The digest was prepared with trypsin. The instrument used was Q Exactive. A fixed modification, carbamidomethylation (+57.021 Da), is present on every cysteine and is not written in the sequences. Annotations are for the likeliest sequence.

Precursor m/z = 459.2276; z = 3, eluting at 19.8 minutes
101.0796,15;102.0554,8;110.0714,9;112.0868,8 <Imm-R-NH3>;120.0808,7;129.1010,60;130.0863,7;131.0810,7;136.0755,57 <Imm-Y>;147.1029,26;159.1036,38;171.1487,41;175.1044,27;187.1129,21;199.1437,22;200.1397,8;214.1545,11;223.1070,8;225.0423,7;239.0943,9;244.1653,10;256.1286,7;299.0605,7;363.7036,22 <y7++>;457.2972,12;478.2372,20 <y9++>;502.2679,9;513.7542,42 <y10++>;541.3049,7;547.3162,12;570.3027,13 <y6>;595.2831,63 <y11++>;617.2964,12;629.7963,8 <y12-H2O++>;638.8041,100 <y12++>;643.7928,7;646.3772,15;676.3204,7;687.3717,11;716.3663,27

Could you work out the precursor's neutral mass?
Mass (neutral) 1374.661 Da, computed as (m/z − 1.00728) × 3.

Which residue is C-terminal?
Arginine, written R.

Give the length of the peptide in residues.
13 residues long.

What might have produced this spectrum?
VSYANDRPSGGPR (99%)

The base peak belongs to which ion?
The m/z 638.8041 peak is y12++, meaning the last 12 residues (SYANDRPSGGPR), charge 2+.